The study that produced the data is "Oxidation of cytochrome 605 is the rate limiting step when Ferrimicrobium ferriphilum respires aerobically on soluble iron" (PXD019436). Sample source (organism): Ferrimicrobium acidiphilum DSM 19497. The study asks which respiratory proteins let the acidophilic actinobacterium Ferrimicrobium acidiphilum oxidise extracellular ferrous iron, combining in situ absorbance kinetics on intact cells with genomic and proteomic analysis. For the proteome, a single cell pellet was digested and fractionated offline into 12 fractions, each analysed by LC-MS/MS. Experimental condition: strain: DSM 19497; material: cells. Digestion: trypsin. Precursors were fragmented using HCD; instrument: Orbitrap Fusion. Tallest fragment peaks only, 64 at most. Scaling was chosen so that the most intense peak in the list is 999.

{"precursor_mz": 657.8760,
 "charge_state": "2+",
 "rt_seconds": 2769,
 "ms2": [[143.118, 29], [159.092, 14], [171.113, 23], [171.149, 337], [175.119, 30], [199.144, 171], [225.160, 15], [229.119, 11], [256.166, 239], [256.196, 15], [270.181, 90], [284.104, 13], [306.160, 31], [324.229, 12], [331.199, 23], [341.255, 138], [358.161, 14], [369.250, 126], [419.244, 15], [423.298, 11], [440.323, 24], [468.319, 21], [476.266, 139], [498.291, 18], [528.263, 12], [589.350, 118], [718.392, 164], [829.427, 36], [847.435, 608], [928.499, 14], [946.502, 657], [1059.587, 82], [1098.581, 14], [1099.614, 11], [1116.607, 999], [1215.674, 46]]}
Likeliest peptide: VVGLVEELGLMR (0.99)
Chemical formula: C58H103N15O17S | Mass error: -0.2 ppm | Protein: Histidine--tRNA ligase (hisS, A0A0D8FTV4) | Order taken from the database: none
Explained peaks:
- internal GL-CO, 143.118
- internal GL, 171.113
- a2, 171.149
- y1, 175.119
- b2, 199.144
- internal VE, 229.119
- b3, 256.166
- internal VGL, 270.181
- y2, 306.160
- a4, 341.255
- internal VEE, 358.161
- b4, 369.250
- y3, 419.244
- a5, 440.323
- b5, 468.319
- y4, 476.266
- y5, 589.350
- y6, 718.392
- y7-H2O, 829.427
- y7, 847.435
- y8-H2O, 928.499
- y8, 946.502
- y9, 1059.587
- y10, 1116.607
- y11, 1215.674